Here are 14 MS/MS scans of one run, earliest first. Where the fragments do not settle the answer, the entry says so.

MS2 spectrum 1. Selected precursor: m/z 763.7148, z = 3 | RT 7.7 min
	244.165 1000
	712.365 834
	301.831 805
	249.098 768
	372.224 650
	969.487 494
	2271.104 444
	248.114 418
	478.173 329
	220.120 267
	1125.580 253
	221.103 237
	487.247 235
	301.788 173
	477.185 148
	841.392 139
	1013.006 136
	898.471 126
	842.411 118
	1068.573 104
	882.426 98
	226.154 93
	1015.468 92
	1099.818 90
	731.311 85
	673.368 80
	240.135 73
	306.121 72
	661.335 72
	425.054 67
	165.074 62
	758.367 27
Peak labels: 226.154 y2-H2O, 244.165 y2, 248.114 b2-H2O, 249.098 b2-NH3, 306.121 b3-NH3, 372.224 y4, 477.185 b5-H2O, 478.173 b5-NH3, 487.247 y5, 661.335 y13-NH3^2, 712.365 y7, 841.392 y8, 969.487 y9, 1068.573 y10, 1125.580 y11
Match: QHGGDAGKAENVGVKEPQN(+0.98)GAPK (90%)
Molecular formula: C95H153N31O35 | Error: +3.5 ppm | Backbone bonds with an ion: 8 of 22 | Species: Sordaria macrospora | Measured neutral mass: 2288.123 Da

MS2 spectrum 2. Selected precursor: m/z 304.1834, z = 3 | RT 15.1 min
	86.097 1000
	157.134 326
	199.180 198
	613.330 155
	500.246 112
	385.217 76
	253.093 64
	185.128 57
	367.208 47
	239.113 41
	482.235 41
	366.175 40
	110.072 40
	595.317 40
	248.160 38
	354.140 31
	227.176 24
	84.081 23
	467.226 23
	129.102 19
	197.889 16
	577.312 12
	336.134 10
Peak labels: 84.081 Imm-K-NH3, 86.097 Imm-L/I, 110.072 Imm-H, 129.102 y1-H2O, 157.134 a2, 185.128 b2, 199.180 int(LL-CO), 227.176 int(LL), 239.113 int(HT), 248.160 y2, 253.093 int(DH), 354.140 int(DHT), 366.175 int(LDH), 367.208 y3-H2O, 385.217 y3, 467.226 int(LDHT), 482.235 y4-H2O, 500.246 y4, 595.317 y5-H2O, 613.330 y5
Match: ALLLDHTK (99%)
Molecular formula: C41H71N11O12 | Error: +0.0 ppm | Backbone bonds with an ion: 5 of 7 | Species: Sordaria macrospora | Measured neutral mass: 909.528 Da

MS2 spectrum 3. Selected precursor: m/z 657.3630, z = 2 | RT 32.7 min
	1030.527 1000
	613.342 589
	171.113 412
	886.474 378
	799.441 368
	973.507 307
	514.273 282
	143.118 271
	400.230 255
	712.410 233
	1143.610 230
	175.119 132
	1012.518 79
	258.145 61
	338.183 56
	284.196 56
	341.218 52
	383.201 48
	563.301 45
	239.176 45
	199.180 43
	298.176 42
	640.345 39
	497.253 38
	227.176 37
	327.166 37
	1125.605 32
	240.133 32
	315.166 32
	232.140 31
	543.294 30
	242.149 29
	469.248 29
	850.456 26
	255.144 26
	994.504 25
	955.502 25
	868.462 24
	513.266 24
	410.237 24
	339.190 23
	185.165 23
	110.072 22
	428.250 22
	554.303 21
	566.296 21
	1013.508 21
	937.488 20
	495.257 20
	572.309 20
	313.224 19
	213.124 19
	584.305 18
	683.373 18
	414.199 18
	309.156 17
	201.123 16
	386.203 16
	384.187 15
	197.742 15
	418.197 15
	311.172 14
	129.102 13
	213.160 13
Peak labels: 143.118 a2, 171.113 b2, 175.119 y1, 185.165 int(VI-CO), 213.160 int(VI), 232.140 y2, 240.133 int(IGS-H2O), 258.145 int(IGS), 284.196 b3, 311.172 int(VNP), 313.224 a4, 341.218 b4, 383.201 y4-NH3, 400.230 y4, 410.237 b5-H2O, 428.250 b5, 514.273 y5, 563.301 y12-H2O^2, 572.309 y12^2, 584.305 b7-H2O, 613.342 y6, 683.373 b8-H2O, 712.410 y7, 799.441 y8, 868.462 y9-H2O, 886.474 y9, 955.502 y10-H2O, 973.507 y10, 1012.518 y11-H2O, 1013.508 y11-NH3, 1030.527 y11, 1125.605 y12-H2O, 1143.610 y12
Match: AVIGSSSVVNPAGR (99%)
Molecular formula: C55H96N18O19 | Error: +1.2 ppm | Backbone bonds with an ion: 11 of 13 | Species: Sordaria macrospora | Measured neutral mass: 1312.711 Da

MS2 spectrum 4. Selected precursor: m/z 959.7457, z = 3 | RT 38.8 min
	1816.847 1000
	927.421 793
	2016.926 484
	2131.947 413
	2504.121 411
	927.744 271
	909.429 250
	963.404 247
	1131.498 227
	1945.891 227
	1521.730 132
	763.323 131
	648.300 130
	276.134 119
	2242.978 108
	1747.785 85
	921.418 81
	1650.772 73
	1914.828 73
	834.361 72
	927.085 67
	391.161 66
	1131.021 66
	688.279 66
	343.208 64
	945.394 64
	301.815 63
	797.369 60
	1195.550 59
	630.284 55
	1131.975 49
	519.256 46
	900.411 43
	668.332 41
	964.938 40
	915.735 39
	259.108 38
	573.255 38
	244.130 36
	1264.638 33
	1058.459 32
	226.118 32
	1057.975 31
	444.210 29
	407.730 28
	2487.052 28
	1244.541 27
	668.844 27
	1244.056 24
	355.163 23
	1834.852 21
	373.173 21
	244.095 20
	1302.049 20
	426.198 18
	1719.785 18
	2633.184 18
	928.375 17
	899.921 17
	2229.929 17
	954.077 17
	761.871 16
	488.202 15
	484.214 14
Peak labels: 244.095 int(QD), 244.130 int(DK), 259.108 b2-NH3, 276.134 b2, 343.208 y3, 355.163 int(DKE-H2O), 373.173 int(DKE), 391.161 b3, 407.730 y7^2, 444.210 int(KEDA), 488.202 int(DKED), 519.256 b4, 630.284 b5-H2O, 648.300 b5, 668.332 y12^2, 763.323 b6, 834.361 b7, 927.085 precursor-H3PO4^3, 945.394 b8-H2O, 954.077 precursor-NH3^3, 963.404 b8, 1264.638 y11, 1521.730 y14, 1650.772 y15, 1719.785 y16-H3PO4, 1816.847 y17-H3PO4, 1914.828 y17, 1945.891 y18-H3PO4, 2016.926 y19-H3PO4, 2131.947 y20-H3PO4, 2229.929 y20, 2487.052 y22, 2504.121 y23-H3PO4
Match: FQDKEDAEPS(+79.97)EGEASSFEEVSRPAR (98%)
Molecular formula: C117H178N33O50P | Error: +0.5 ppm | Backbone bonds with an ion: 13 of 24 | Species: Sordaria macrospora | Measured neutral mass: 2876.215 Da

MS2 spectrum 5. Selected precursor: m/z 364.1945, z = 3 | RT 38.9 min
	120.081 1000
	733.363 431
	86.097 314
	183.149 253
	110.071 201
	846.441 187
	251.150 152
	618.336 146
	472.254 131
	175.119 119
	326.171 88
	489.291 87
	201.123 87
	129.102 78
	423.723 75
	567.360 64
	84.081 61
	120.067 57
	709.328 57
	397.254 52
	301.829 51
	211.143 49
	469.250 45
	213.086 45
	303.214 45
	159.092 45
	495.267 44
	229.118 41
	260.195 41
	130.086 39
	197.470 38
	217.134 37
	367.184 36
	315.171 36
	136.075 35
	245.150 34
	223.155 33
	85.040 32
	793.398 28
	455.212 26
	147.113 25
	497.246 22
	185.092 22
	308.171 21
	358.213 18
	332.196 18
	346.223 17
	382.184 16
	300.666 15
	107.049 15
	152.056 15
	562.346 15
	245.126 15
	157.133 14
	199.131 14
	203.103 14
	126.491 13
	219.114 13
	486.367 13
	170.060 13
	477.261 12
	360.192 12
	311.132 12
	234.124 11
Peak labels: 84.081 Imm-K-NH3, 86.097 Imm-L/I, 120.081 Imm-F, 159.092 Imm-W, 175.119 y1, 183.149 int(PL-CO), 201.123 int(LD-CO), 211.143 int(PL), 217.134 a2, 229.118 int(LD), 245.126 b2, 245.150 y3^2, 300.666 y4-H2O^2, 303.214 y2, 315.171 y7^3, 326.171 int(PLD), 358.213 b3, 367.184 y5^2, 423.723 y6^2, 455.212 int(PLDE), 472.254 y7^2, 489.291 y3, 618.336 y4, 733.363 y5, 846.441 y6
Match: FPLDEWKR (99%)
Molecular formula: C52H75N13O13 | Error: +0.9 ppm | Backbone bonds with an ion: 7 of 7 | Species: Sordaria macrospora | Measured neutral mass: 1089.562 Da

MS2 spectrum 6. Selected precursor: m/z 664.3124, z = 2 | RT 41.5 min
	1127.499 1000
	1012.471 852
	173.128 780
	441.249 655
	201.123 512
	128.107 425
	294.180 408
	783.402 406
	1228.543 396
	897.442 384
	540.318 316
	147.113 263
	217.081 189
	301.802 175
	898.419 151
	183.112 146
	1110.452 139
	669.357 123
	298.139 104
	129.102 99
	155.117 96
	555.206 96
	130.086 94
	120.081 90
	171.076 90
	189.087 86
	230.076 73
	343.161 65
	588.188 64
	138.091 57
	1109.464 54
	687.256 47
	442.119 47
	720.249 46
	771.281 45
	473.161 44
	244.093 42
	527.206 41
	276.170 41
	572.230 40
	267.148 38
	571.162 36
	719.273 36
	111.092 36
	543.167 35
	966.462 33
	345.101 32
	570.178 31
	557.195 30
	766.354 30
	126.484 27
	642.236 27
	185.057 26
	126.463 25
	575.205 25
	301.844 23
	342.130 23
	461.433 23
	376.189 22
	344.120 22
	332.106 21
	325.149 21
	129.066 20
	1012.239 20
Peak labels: 120.081 Imm-F, 129.102 y1-H2O, 130.086 y1-NH3, 147.113 y1, 173.128 a2, 183.112 b2-H2O, 189.087 int(TD-CO), 201.123 b2, 217.081 int(TD), 230.076 int(N(+0.98)N), 244.093 int(NE), 276.170 y2-H2O, 294.180 y2, 298.139 b3-H2O, 325.149 int(NEV-H2O), 332.106 int(TDN(+0.98)), 343.161 int(NEV), 344.120 int(N(+0.98)NN), 345.101 int(DN(+0.98)N), 441.249 y3, 473.161 int(N(+0.98)NNE), 527.206 b5-H2O, 540.318 y4, 642.236 b6-NH3, 669.357 y5, 771.281 b7-NH3, 783.402 y6, 897.442 y7, 1012.471 y8, 1127.499 y9, 1228.543 y10
Match: VTDN(+0.98)NNEVFFK (55%); VTDNN(+0.98)NEVFFK (40%)
Localization is not certain.
Species: Sordaria macrospora | Measured neutral mass: 1326.610 Da

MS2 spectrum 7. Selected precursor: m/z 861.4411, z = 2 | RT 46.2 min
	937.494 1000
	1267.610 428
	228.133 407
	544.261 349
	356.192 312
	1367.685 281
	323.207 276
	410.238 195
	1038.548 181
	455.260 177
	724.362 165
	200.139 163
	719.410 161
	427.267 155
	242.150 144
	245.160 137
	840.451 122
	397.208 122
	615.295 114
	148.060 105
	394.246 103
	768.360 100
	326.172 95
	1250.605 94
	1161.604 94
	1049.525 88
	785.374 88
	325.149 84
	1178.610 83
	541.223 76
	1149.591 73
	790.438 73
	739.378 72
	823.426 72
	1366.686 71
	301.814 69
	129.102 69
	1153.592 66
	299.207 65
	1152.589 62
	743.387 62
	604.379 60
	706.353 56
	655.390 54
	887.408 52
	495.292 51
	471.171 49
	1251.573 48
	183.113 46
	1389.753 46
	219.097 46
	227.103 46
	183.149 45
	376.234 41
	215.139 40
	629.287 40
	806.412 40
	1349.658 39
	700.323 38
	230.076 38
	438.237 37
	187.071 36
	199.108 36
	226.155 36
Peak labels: 148.060 y1, 187.071 int(DA), 199.108 int(TP), 200.139 a3, 219.097 y2, 226.155 int(PK), 228.133 b3, 230.076 int(N(+0.98)N), 242.150 int(IQ), 323.207 int(PPK), 326.172 int(PLD), 356.192 b4, 394.246 int(PPKA), 397.208 int(APLD), 427.267 a5, 438.237 b5-NH3, 455.260 b5, 544.261 y5, 604.379 int(PPKAPL), 615.295 y6, 743.387 y7, 768.360 b8-NH3, 785.374 b8, 823.426 y8-NH3, 840.451 y8, 937.494 y9, 1038.548 y10, 1152.589 y11, 1153.592 y11 13C, 1161.604 b12-NH3, 1178.610 b12, 1250.605 y12-NH3, 1267.610 y12, 1349.658 y13-NH3, 1366.686 y13
Match: GGIQVN(+0.98)NTPPKAPLDAE (95%)
Molecular formula: C74H120N20O27 | Error: +2.6 ppm | Backbone bonds with an ion: 12 of 16 | Species: Sordaria macrospora | Measured neutral mass: 1720.868 Da

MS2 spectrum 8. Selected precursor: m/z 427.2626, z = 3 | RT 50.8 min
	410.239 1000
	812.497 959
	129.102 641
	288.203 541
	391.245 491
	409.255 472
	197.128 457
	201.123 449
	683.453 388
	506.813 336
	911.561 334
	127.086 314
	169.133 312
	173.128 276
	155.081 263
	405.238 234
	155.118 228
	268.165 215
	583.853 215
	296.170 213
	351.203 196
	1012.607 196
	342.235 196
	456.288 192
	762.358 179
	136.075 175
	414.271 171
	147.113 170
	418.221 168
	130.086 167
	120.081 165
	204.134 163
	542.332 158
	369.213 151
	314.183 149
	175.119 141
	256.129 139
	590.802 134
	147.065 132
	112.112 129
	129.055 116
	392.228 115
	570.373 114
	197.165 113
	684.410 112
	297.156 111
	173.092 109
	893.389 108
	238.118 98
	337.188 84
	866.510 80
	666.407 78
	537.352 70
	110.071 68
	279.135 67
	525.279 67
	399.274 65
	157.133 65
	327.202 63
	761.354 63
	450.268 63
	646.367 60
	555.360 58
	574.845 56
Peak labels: 112.112 a1, 129.102 y1-H2O, 130.086 y1-NH3, 147.113 y1, 169.133 a2, 197.128 b2, 204.134 y2, 268.165 b3, 342.235 y6^2, 351.203 b4-H2O, 369.213 b4, 414.271 y4, 450.268 b5-H2O, 456.288 y8^2, 506.813 y9^2, 542.332 y10^2, 570.373 y5, 683.453 y6, 812.497 y7, 866.510 b8, 911.561 y8, 1012.607 y9
Match: (+26.02)-LGATVELRPLGK (75%); another sequence or form (25%)
Measured neutral mass: 1278.766 Da

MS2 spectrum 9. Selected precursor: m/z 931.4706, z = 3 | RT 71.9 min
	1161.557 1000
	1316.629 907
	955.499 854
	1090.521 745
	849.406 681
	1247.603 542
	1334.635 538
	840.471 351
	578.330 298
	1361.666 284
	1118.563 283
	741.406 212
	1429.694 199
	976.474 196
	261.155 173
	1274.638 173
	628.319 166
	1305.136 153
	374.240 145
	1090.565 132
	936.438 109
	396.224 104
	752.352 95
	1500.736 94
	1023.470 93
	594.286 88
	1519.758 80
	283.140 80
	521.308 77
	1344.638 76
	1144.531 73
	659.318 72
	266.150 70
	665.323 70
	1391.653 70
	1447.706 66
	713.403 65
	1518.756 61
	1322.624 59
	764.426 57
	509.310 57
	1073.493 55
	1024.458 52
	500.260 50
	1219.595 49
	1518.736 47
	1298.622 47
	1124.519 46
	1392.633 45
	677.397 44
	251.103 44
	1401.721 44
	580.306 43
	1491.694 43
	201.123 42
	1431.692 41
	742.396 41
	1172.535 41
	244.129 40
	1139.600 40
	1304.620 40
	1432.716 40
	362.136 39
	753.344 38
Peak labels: 244.129 y2-NH3, 261.155 y2, 266.150 int(APP), 374.240 y3, 500.260 int(PPAPH), 521.308 y4, 578.330 y5, 628.319 int(PPAPHQ), 677.397 y6, 764.426 y7, 976.474 y9, 1073.493 y10-NH3, 1090.521 y10, 1144.531 y11-NH3, 1161.557 y11, 1247.603 y23-NH3^2, 1274.638 y12, 1344.638 y13-NH3, 1361.666 y13, 1500.736 b14-H2O, 1518.756 b14, 1519.758 b14 13C
Match: IAPPAPHQIVDYESLANN(-17.03)DSVGFLNK (65%); IAPPAPHQIVDYESLAN(-17.03)NDSVGFLNK (10%); another sequence or form (25%)
Localization is not certain.
Measured neutral mass: 2791.390 Da

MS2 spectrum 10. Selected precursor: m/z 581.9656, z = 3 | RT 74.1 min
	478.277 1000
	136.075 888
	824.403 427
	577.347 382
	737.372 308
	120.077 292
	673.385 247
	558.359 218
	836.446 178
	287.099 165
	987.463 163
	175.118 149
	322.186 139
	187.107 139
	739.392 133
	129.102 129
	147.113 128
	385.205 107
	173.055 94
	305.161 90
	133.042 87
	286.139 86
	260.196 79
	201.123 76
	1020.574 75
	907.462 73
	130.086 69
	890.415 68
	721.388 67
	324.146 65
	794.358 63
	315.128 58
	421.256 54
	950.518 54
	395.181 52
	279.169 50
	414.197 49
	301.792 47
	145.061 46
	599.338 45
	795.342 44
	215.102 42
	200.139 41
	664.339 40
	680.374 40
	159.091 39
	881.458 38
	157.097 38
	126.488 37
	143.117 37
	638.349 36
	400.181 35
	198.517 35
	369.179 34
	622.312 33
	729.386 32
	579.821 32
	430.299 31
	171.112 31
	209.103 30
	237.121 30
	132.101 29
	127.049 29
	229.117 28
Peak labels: 129.102 y1-H2O, 130.086 y1-NH3, 136.075 Imm-Y, 145.061 a2, 147.113 y1, 159.091 Imm-W, 173.055 b2, 260.196 y2, 287.099 b3, 315.128 int(DGAA), 322.186 int(HAL), 395.181 int(WHA), 400.181 b4, 430.299 y4, 558.359 y6, 673.385 y7, 794.358 b7, 836.446 y8, 890.415 b8-NH3, 1020.574 y10
Match: DGNIWHALYDGAAVIK at M+1 (99%)
Molecular formula: C80H119N21O23 | Backbone bonds with an ion: 11 of 15 | Species: Sordaria macrospora | Measured neutral mass: 1742.875 Da (M+1 peak)

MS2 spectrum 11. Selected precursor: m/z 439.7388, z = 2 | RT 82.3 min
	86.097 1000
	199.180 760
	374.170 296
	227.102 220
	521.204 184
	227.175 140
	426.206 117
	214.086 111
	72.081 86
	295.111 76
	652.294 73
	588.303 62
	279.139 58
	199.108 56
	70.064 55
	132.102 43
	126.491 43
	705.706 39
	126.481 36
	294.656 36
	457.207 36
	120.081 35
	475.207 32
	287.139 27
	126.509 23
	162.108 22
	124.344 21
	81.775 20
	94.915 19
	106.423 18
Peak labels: 70.064 Imm-P, 86.097 Imm-L/I, 120.081 Imm-F, 132.102 y1, 199.108 int(PE-CO), 199.180 a2, 227.102 int(PE), 227.175 b2, 279.139 y2, 295.111 int(FM(+15.99)), 374.170 int(PEF), 426.206 y3, 521.204 int(PEFM(+15.99)), 588.303 y5-CH4SO, 652.294 y5
Match: IIPEFM(+15.99)L (55%); another sequence or form (45%)
Measured neutral mass: 877.463 Da

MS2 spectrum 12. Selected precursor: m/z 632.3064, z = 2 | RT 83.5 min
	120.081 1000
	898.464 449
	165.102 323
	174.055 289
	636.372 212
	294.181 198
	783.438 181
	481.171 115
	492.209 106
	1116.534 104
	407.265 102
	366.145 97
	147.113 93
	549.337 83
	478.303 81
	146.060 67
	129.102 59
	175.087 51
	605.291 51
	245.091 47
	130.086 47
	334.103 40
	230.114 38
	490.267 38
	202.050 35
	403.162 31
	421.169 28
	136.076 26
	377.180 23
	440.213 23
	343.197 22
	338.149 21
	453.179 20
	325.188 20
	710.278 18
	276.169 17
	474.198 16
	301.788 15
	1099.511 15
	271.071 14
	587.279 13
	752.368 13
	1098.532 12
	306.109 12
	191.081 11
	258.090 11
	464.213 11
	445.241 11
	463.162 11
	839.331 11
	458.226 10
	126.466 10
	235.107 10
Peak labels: 120.081 Imm-F, 129.102 y1-H2O, 130.086 y1-NH3, 147.113 y1, 230.114 int(SAA), 235.107 int(FS), 276.169 y2-H2O, 294.181 y2, 306.109 int(W(+31.99)D-CO), 334.103 int(W(+31.99)D), 338.149 a2, 343.197 int(SAAL), 366.145 b2, 377.180 int(FSAA), 407.265 y3, 421.169 int(DFSA), 453.179 a3, 463.162 b3-H2O, 478.303 y4, 481.171 b3, 549.337 y5, 636.372 y6, 783.438 y7, 839.331 b7-H2O, 898.464 y8, 1098.532 y9-H2O, 1099.511 y9-NH3, 1116.534 y9
Match: FW(+31.99)DFSAALFK (90%)
Molecular formula: C63H82N12O16 | Error: +0.8 ppm | Backbone bonds with an ion: 9 of 9 | Species: Sordaria macrospora | Measured neutral mass: 1262.598 Da

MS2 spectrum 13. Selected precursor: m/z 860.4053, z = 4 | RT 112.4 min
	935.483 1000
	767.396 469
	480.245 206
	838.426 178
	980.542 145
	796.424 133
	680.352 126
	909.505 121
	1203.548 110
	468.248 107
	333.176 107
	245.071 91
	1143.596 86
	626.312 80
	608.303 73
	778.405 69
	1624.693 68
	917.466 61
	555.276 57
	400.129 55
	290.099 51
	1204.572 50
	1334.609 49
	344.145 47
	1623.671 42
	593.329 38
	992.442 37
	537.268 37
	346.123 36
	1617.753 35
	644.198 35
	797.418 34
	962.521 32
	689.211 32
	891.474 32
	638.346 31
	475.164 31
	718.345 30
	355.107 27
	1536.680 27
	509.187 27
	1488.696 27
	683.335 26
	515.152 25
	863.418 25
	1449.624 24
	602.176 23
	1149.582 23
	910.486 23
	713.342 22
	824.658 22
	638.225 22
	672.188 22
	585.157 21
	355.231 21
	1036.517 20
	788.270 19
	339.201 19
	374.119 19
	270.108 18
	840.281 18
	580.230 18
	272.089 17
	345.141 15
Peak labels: 270.108 b3-H2O, 272.089 int(SSD-H2O), 290.099 int(SSD), 333.176 y3, 339.201 int(GPLA), 344.145 int(DEV), 345.141 b4, 346.123 int(TED), 355.231 int(LAGI), 374.119 int(EDE), 400.129 int(MN(-17.03)GN), 468.248 y9^2, 475.164 int(TEDE), 480.245 y4, 509.187 int(YTED), 537.268 b6-H2O, 555.276 b6, 593.329 y5, 608.303 b7-H2O, 626.312 b7, 680.352 y6, 683.335 b8, 767.396 y7, 778.405 b9-H2O, 796.424 b9, 838.426 y8, 909.505 b10, 917.466 y9-H2O, 935.483 y9, 962.521 b11-H2O, 980.542 b11, 1143.596 b12, 1203.548 y12, 1334.609 y13, 1449.624 y14, 1488.696 b15, 1536.680 y15, 1617.753 b16, 1623.671 y16
Match: ASEGPLAGILAYTEDEVVSSDMN(-17.03)GNPASSIFDAK (35%); ASEGPLAGILAYTEDEVVSSDMNGN(-17.03)PASSIFDAK (35%); another sequence or form (30%)
Localization is not certain.
Measured neutral mass: 3437.592 Da

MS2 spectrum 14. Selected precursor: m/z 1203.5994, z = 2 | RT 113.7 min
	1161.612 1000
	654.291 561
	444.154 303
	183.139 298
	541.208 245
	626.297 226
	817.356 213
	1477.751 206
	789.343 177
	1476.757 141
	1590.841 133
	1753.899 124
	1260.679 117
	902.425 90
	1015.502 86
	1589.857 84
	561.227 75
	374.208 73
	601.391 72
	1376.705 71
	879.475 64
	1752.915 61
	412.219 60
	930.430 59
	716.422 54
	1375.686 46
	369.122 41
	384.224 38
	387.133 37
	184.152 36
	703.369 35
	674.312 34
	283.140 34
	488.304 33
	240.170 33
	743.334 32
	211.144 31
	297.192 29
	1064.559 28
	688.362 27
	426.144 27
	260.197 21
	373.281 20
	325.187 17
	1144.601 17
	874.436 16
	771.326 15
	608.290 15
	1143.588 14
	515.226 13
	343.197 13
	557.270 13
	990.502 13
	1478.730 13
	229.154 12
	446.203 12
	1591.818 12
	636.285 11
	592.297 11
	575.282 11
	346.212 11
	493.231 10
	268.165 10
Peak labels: 211.144 int(PI), 260.197 y2, 268.165 int(GPI), 283.140 int(PGQ), 325.187 int(GGPI), 369.122 b4-H2O, 373.281 y3, 374.208 int(PIY), 387.133 b4, 426.144 b5-H2O, 444.154 b5, 446.203 int(PGQY), 488.304 y4, 493.231 int(YITD), 541.208 b6, 561.227 int(PGQYD), 601.391 y5, 626.297 a7, 636.285 b7-H2O, 654.291 b7, 674.312 int(PGQYDL), 688.362 y12^2, 703.369 int(PIYITD), 716.422 y6, 817.356 b8, 879.475 y7, 930.430 b9, 990.502 y8-NH3, 1064.559 y9, 1143.588 y10-H2O, 1144.601 y10-NH3, 1161.612 y10, 1260.679 y11, 1476.757 y13, 1477.751 y13 13C, 1589.857 y14, 1752.915 y15
Match: C(+39.99)VSGGPIYITDVPGQYDLDLIK (70%); another sequence or form (30%)
Measured neutral mass: 2405.184 Da

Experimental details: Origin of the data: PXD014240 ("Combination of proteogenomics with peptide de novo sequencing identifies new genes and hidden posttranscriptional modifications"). Sample species: Sordaria macrospora. Recorded for this sample: strain: R19027 (wild type); genotype: wild type; genome: PRJNA391581; material: mycelium; time: 7 days; medium: BMM liquid medium; method: trypsin digestion, pH 8. Protein digestion was performed with trypsin.